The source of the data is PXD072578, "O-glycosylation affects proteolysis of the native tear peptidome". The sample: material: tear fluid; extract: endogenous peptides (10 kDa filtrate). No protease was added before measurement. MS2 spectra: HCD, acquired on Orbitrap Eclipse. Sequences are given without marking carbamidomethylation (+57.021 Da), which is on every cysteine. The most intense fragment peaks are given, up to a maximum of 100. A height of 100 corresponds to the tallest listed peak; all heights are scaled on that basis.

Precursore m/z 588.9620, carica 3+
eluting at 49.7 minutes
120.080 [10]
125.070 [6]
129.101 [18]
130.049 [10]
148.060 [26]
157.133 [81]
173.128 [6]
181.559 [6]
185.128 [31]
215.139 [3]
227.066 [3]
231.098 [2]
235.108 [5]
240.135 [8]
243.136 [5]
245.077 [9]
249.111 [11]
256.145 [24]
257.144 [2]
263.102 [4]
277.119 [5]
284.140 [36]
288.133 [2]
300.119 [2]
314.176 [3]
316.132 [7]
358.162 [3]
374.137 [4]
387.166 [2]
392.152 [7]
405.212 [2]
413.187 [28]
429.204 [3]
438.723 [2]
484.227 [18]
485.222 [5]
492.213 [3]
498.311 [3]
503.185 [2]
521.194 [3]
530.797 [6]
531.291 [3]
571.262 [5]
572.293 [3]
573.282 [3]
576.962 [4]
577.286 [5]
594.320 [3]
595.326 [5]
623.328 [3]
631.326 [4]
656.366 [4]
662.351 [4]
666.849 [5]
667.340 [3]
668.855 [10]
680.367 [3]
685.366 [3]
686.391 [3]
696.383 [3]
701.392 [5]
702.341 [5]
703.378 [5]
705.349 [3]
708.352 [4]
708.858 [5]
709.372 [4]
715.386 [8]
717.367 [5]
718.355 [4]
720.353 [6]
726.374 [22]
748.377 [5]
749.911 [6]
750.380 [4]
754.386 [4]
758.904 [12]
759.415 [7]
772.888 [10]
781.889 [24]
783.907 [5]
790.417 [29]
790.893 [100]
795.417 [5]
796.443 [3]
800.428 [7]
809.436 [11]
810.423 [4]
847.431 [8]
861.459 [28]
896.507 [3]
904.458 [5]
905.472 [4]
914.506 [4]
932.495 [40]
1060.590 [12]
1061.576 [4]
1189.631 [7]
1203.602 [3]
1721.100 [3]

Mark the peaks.
y15 2+ (790.893), a2 (157.133), y10 (932.495), b2 (185.128), y8 (790.417), y9 (861.459), y1 (148.060), y15-H2O 2+ (781.889), y14 2+ (726.374), y11 (1060.590), b15 2+ (758.904), y2 (249.111), b16 2+ (809.436), y1-H2O (130.049), y13 2+ (668.855), F immonium (120.080), y16 2+ (847.431), b14 2+ (715.386), internal EDF (392.152), y12 (1189.631), b16-H2O 2+ (800.428), y11 2+ (530.797), y12 2+ (595.326), y14-H2O 2+ (717.367), internal LE (243.136), b8 (904.458), b15-NH3 2+ (750.380), y6 (662.351), internal EDF-H2O (374.137), b3 (314.176), b4 (429.204), internal EDFE (521.194), y2-H2O (231.098)

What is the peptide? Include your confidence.
ALEDFEKAAGARGLSTE
Certainty: 0.99
Next best: nothing close

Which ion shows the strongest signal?
The identity of the m/z 790.893 peak is y15 2+: the last 15 residues (EDFEKAAGARGLSTE), charge 2+.

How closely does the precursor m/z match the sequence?
Calculated m/z: 588.9636; error: -2.7 ppm.

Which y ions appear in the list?
y1, y2, y6, y8, y9, y10, y11, y12, y13, y14, y15 and y16.

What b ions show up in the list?
b2, b3, b4, b8, b14, b15 and b16.